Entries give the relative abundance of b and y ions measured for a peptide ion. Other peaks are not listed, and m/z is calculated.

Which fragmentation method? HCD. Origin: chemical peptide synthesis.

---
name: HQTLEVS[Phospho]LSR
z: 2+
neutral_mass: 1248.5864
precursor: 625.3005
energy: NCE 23
mzs: [175.119, 266.125, 367.172, 480.257, 542.233, 556.771, 609.299, 641.302, 708.367, 770.344, 883.428, 984.476, 1112.535]
intensities: [12, 100, 15, 10, 12, 16, 15, 12, 15, 4, 8, 68, 9]
ann: ["y1", "b2", "b3", "b4", "y4", "y9^2", "b5", "y5", "b6", "y6", "y7", "y8", "y9"]

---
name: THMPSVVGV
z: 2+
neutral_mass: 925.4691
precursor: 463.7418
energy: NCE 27
mzs: [118.086, 175.108, 239.114, 274.176, 327.157, 370.154, 376.692, 405.202, 554.239, 653.308, 752.376, 809.397]
intensities: [24, 100, 13, 18, 2, 51, 4, 3, 9, 71, 51, 21]
ann: ["y1", "y2", "b2", "y3", "b6^2", "b3", "b7^2", "b8^2", "b5", "b6", "b7", "b8"]

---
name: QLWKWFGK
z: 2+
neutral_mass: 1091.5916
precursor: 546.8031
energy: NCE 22
mzs: [147.113, 204.134, 242.150, 351.203, 426.232, 428.229, 473.750, 482.774, 537.282, 556.324, 665.377, 742.404, 851.456, 889.472, 946.493, 964.540]
intensities: [33, 27, 54, 19, 16, 13, 8, 13, 59, 6, 28, 6, 100, 9, 8, 11]
ann: ["y1", "y2", "b2", "y3", "y6^2", "b3", "b7^2", "y7^2", "y4", "b4", "y5", "b5", "y6", "b6", "b7", "y7"]

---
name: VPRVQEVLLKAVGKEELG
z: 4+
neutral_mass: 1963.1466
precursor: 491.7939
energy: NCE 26
mzs: [189.123, 290.682, 355.203, 465.766, 522.308, 578.850, 590.016, 617.388, 622.367, 628.385, 632.325, 692.906, 709.399, 731.393, 802.430, 930.525]
intensities: [2, 2, 4, 2, 2, 6, 5, 4, 100, 4, 5, 3, 5, 3, 4, 1]
ann: ["y2", "b5^2", "b6^2", "y9^2", "y10^2", "y11^2", "y16^3", "b11^2", "y17^3", "y12^2", "y6", "y13^2", "b6", "y7", "y8", "y9"]

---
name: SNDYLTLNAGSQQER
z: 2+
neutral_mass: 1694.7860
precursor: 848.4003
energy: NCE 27
mzs: [175.119, 202.082, 304.162, 317.109, 432.220, 480.173, 552.276, 560.279, 593.257, 608.818, 647.311, 690.349, 694.304, 704.332, 775.369, 807.388, 889.412, 921.431, 992.468, 1002.496, 1103.544, 1216.628, 1379.691, 1494.718]
intensities: [9, 12, 8, 65, 11, 33, 1, 9, 24, 2, 16, 3, 14, 71, 51, 6, 100, 3, 8, 52, 97, 33, 5, 3]
ann: ["y1", "b2", "y2", "b3", "y3", "b4", "y10^2", "y4", "b5", "y11^2", "y5", "y12^2", "b6", "y6", "y7", "b7", "y8", "b8", "b9", "y9", "y10", "y11", "y12", "y13"]

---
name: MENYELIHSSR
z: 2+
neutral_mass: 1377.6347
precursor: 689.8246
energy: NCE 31
mzs: [175.119, 261.090, 262.151, 349.183, 375.133, 421.230, 486.242, 538.197, 559.783, 599.326, 624.304, 667.239, 712.410, 780.323, 841.453, 1004.516, 1030.466, 1118.559, 1247.601]
intensities: [8, 61, 14, 47, 45, 7, 100, 12, 31, 62, 9, 10, 78, 8, 86, 54, 7, 74, 18]
ann: ["y1", "b2", "y2", "y3", "b3", "y7^2", "y4", "b4", "y9^2", "y5", "y10^2", "b5", "y6", "b6", "y7", "y8", "b8", "y9", "y10"]

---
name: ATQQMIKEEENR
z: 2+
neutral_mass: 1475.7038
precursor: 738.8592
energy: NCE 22
mzs: [175.119, 289.162, 418.204, 547.247, 560.250, 652.817, 673.334, 676.290, 703.341, 804.385, 917.469, 930.471, 1048.509, 1059.514, 1176.568, 1188.557]
intensities: [19, 94, 31, 44, 53, 69, 44, 78, 31, 100, 81, 28, 66, 22, 31, 62]
ann: ["y1", "y2", "y3", "y4", "b5", "y10^2", "b6", "y5", "y11^2", "y6", "y7", "b8", "y8", "b9", "y9", "b10"]

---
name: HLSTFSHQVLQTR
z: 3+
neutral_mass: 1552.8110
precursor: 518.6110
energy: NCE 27
mzs: [175.119, 251.150, 276.167, 338.182, 372.722, 404.225, 405.698, 439.230, 441.251, 469.728, 484.767, 517.309, 558.301, 575.804, 586.298, 608.825, 616.378, 639.833, 652.341, 673.330, 708.883, 744.436, 810.389, 881.495, 968.527]
intensities: [6, 51, 5, 2, 4, 10, 23, 2, 16, 59, 8, 37, 6, 5, 4, 7, 50, 2, 100, 15, 45, 40, 7, 4, 2]
ann: ["y1", "b2", "y2", "b3", "y6^2", "y3", "b7^2", "b4", "y7^2", "b8^2", "y8^2", "y4", "y9^2", "b10^2", "b5", "y10^2", "y5", "b11^2", "y11^2", "b6", "y12^2", "y6", "b7", "y7", "y8"]

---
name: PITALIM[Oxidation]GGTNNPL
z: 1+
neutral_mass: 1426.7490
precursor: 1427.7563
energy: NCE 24
mzs: [383.229, 496.313, 609.397, 672.331, 756.432, 813.454, 819.367, 870.475, 932.451, 971.523, 1045.535, 1085.566, 1116.572, 1199.609, 1217.620, 1296.662]
intensities: [2, 6, 9, 5, 25, 8, 28, 8, 11, 11, 6, 20, 3, 100, 6, 6]
ann: ["b4", "b5", "b6", "y7", "b7", "b8", "y8", "b9", "y9", "b10", "y10", "b11", "y11", "b12", "y12", "b13"]

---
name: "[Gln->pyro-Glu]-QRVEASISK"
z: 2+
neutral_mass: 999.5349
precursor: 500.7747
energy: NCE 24
mzs: [147.113, 234.145, 268.140, 347.229, 427.722, 434.261, 496.251, 505.298, 567.289, 634.341, 654.321, 733.409, 767.405, 854.437]
intensities: [40, 95, 17, 7, 16, 7, 16, 15, 7, 6, 28, 17, 100, 75]
ann: ["y1", "y2", "b2", "y3", "b8^2", "y4", "b4", "y5", "b5", "y6", "b6", "y7", "b7", "b8"]

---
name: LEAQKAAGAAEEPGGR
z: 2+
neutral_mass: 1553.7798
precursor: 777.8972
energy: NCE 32
mzs: [175.119, 232.140, 243.134, 289.162, 314.171, 386.215, 422.201, 442.230, 515.257, 557.286, 570.325, 621.315, 641.362, 644.300, 656.834, 712.399, 715.337, 721.355, 786.374, 840.457, 843.396, 914.433, 985.470, 1040.537, 1113.565, 1169.580, 1241.623, 1312.660]
intensities: [3, 1, 39, 1, 18, 47, 1, 12, 15, 21, 6, 6, 20, 8, 20, 10, 18, 7, 14, 3, 61, 72, 100, 2, 33, 5, 4, 5]
ann: ["y1", "y2", "b2", "y3", "b3", "y4", "y9^2", "b4", "y5", "y12^2", "b5", "y13^2", "b6", "y6", "y14^2", "b7", "y7", "y15^2", "y8", "b9", "y9", "y10", "y11", "b11", "y12", "b12", "y13", "y14"]

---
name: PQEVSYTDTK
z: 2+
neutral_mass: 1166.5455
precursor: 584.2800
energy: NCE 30
mzs: [147.113, 226.119, 248.160, 355.161, 363.187, 407.203, 454.230, 464.235, 535.754, 541.262, 627.298, 704.325, 714.330, 813.399, 920.400, 942.441, 1070.500]
intensities: [16, 78, 67, 45, 11, 1, 22, 19, 5, 8, 16, 3, 55, 42, 18, 100, 35]
ann: ["y1", "b2", "y2", "b3", "y3", "y7^2", "b4", "y4", "y9^2", "b5", "y5", "b6", "y6", "y7", "b8", "y8", "y9"]

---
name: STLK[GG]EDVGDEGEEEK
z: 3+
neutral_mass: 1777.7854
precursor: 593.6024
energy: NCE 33
mzs: [147.113, 189.087, 276.155, 394.693, 405.198, 418.169, 496.214, 534.241, 544.309, 591.262, 673.352, 720.305, 739.318, 788.378, 795.860, 835.332, 846.384, 892.353, 991.421, 1059.495, 1106.448, 1235.491]
intensities: [10, 30, 14, 1, 12, 1, 1, 6, 5, 53, 3, 42, 21, 18, 12, 26, 1, 100, 15, 1, 17, 21]
ann: ["y1", "b2", "y2", "b6^2", "y3", "y7^2", "y9^2", "y4", "b4", "y5", "b5", "y6", "y12^2", "b6", "y13^2", "y7", "y14^2", "y8", "y9", "b9", "y10", "y11"]